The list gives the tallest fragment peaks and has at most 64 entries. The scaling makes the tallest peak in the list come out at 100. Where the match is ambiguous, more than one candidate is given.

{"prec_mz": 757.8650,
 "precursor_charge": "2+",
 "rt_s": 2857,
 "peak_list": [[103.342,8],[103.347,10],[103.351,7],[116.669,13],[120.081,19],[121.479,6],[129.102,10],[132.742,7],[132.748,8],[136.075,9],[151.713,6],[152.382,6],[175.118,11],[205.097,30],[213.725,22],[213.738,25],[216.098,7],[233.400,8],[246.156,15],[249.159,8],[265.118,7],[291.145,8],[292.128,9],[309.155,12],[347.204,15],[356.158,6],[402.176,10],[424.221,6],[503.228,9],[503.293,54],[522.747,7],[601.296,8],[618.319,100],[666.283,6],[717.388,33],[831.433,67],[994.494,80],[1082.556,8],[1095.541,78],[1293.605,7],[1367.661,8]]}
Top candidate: FGSQTYNVN(deam)GVTAR (high, 99%)
PTMs: deamidation on N9 | Molecular formula: C65H99N19O23 | Theoretical neutral mass: 1513.7161 Da | Error: -0.4 ppm | Intensity explained: 75% | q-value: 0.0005 | Measured neutral mass: 1513.715 Da
Peak assignments:
| m/z | ion |
|---|---|
| 120.081 | Imm-F |
| 136.075 | Imm-Y |
| 175.118 | y1 |
| 205.097 | b2 |
| 216.098 | int SQ |
| 246.156 | y2 |
| 265.118 | int TY |
| 292.128 | b3 |
| 347.204 | y3 |
| 402.176 | b4-H2O |
| 503.228 | b5-H2O |
| 503.293 | y5 |
| 601.296 | y6-NH3 |
| 618.319 | y6 |
| 666.283 | b6-H2O |
| 717.388 | y7 |
| 831.433 | y8 |
| 994.494 | y9 |
| 1095.541 | y10 |
| 1293.605 | y12-NH3 |
| 1367.661 | y13 |

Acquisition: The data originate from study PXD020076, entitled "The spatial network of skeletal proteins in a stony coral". The biological material was derived from Stylophora pistillata. Sample details: material: skeleton (cleaned skeletal powder); treatment: BS3 cross-linking; extract: EDTA-soluble skeletal organic matrix. Proteins were proteolysed with trypsin. The measurements were made on Q Exactive HF.